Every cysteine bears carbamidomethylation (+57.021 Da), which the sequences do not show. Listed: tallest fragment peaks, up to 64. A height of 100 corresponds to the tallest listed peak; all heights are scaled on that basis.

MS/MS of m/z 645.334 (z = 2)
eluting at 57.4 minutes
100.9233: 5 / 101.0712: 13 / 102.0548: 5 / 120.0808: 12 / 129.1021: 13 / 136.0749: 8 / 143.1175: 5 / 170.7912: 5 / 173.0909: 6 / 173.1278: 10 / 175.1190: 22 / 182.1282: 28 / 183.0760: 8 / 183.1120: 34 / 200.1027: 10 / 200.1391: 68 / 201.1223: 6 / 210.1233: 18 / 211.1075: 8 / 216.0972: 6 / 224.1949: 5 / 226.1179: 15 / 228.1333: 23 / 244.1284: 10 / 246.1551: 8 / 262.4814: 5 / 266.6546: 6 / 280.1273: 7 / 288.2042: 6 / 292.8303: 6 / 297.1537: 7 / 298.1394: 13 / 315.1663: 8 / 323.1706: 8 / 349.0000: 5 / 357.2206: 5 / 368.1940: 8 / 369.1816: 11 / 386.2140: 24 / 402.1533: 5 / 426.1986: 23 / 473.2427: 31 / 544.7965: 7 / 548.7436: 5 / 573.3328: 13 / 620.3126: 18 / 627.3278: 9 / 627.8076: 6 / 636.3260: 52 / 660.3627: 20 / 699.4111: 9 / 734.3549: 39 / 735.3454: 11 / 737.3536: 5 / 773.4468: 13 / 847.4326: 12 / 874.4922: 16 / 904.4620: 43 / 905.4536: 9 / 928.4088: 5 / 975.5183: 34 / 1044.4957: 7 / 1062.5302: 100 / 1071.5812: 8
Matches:
#1 QVSAGLNFSPNR - near certain
Theoretical neutral mass: 1288.6524 Da
Explained intensity: 58%
Cleavages seen: 8 of 11
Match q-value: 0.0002
Precursor neutral mass: 1288.653 Da
Order not shown by the fragments: Q1-V2, A4-G5, P10-N11
Ion assignments:
100.9233: 5 "unknown" / 101.0712: 13 "a1" / 102.0548: 5 "unknown" / 120.0808: 12 "imm F" / 129.1021: 13 "unknown" / 136.0749: 8 "unknown" / 143.1175: 5 "unknown" / 170.7912: 5 "unknown" / 173.0909: 6 "unknown" / 173.1278: 10 "unknown" / 175.1190: 22 "y1" / 182.1282: 28 "unknown" / 183.0760: 8 "unknown" / 183.1120: 34 "unknown" / 200.1027: 10 "unknown" / 200.1391: 68 "a2" / 201.1223: 6 "unknown" / 210.1233: 18 "b2-H2O" / 211.1075: 8 "b2-NH3" / 216.0972: 6 "internal-SAG" / 224.1949: 5 "unknown" / 226.1179: 15 "unknown" / 228.1333: 23 "b2" / 244.1284: 10 "unknown" / 246.1551: 8 "unknown" / 262.4814: 5 "unknown" / 266.6546: 6 "unknown" / 280.1273: 7 "unknown" / 288.2042: 6 "unknown" / 292.8303: 6 "unknown" / 297.1537: 7 "b3-H2O" / 298.1394: 13 "b3-NH3" / 315.1663: 8 "b3" / 323.1706: 8 "unknown" / 349.0000: 5 "unknown" / 357.2206: 5 "unknown" / 368.1940: 8 "b4-H2O" / 369.1816: 11 "b4-NH3" / 386.2140: 24 "y3" / 402.1533: 5 "unknown" / 426.1986: 23 "b5-NH3" / 473.2427: 31 "y4" / 544.7965: 7 "unknown" / 548.7436: 5 "unknown" / 573.3328: 13 "unknown" / 620.3126: 18 "y5" / 627.3278: 9 "unknown" / 627.8076: 6 "unknown" / 636.3260: 52 "parent-H2O++" / 660.3627: 20 "unknown" / 699.4111: 9 "unknown" / 734.3549: 39 "y6" / 735.3454: 11 "unknown" / 737.3536: 5 "unknown" / 773.4468: 13 "unknown" / 847.4326: 12 "y7" / 874.4922: 16 "unknown" / 904.4620: 43 "b9" / 905.4536: 9 "unknown" / 928.4088: 5 "unknown" / 975.5183: 34 "unknown" / 1044.4957: 7 "unknown" / 1062.5302: 100 "y10" / 1071.5812: 8 "unknown"

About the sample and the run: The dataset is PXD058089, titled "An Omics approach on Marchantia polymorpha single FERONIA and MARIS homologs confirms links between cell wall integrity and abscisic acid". Species sampled: Marchantia polymorpha. Sample details: run type: fraction series; material: thallus with rhizoids; pooled conditions: Tak-1, Tak-2, Mpfer-1, Mpmri-1; extract: strong cation exchange fractionation; fraction: SCX fraction 6. Protein digestion was performed with trypsin. Instrument and fragmentation method: Q Exactive Plus, HCD.